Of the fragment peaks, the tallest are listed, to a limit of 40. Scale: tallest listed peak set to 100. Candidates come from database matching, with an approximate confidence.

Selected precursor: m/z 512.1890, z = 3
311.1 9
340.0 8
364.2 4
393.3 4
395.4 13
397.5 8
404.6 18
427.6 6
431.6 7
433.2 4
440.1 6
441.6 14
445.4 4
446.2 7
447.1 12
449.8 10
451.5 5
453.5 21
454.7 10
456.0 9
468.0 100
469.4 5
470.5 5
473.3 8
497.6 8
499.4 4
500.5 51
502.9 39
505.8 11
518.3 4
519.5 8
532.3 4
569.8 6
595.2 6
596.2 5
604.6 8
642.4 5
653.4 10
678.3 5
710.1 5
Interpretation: QTS[+79.9663]TDDEC[+57.0215]FHSK (0.65) or QT[+79.9663]STDDEC[+57.0215]FHSK (0.25) or QTST[+79.9663]DDEC[+57.0215]FHSK (0.05)
Same sequence; the site is what is uncertain.
Species: Mus musculus
Peak assignments (first sequence): y6^2+ (404.6); b8-18^2+ (500.5); y4 (518.3); y8^2+ (519.5); y9^2+ (569.8); b5-18 (595.2); y10^2+ (653.4); y5 (678.3)

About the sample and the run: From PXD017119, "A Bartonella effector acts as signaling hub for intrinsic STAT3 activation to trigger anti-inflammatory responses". Sample from Mus musculus. Reduction/alkylation, Lys-C and trypsin digestion, C18 desalting, TiO2 phosphopeptide enrichment, LC-MS/MS on LTQ Orbitrap Elite. Sample details: strain: JAWS II; extract: TiO2 phosphopeptide enrichment. The data come from LTQ Orbitrap Elite. Fragment tolerance: 0.5 m/z.